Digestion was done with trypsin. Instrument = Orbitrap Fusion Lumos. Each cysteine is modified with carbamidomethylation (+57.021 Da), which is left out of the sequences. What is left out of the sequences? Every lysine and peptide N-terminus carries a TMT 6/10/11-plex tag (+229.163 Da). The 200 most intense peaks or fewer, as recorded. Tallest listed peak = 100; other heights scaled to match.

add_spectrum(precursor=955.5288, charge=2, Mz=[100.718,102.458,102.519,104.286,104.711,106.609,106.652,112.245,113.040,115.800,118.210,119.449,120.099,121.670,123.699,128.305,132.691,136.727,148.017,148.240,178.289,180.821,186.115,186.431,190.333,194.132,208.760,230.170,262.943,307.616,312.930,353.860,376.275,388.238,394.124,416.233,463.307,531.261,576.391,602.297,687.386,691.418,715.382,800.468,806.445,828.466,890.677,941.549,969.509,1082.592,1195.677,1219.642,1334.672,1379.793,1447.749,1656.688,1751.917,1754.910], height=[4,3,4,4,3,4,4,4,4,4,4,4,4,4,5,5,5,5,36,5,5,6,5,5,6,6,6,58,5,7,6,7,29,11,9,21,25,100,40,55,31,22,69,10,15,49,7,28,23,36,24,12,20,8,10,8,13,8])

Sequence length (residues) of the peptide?
Residue count: 13.

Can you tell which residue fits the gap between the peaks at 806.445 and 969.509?
Delta = 163.064; match: tyrosine (Y) (residue mass 163.063).

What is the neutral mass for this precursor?
From (m/z − 1.00728) × 2 we get 1909.043 Da.

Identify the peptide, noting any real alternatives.
- GEDALIIYDDLSK | 99%

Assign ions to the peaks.
b_3	531.26
b_5	715.38
intact tag	230.17
b_4	602.30
b_6	828.47
y_3	576.39
y_7	1082.59
a_5	687.39
y_1	376.28
b_7	941.55
y_2	463.31
y_8	1195.68
y_6	969.51
y_4	691.42
b_2	416.23
b_10	1334.67
y_5	806.45
b_9	1219.64
a_2	388.24
a_6	800.47
b_11	1447.75
internal-YDD	394.12
y_10	1379.79

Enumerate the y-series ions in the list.
y1, y2, y3, y4, y5, y6, y7, y8 and y10.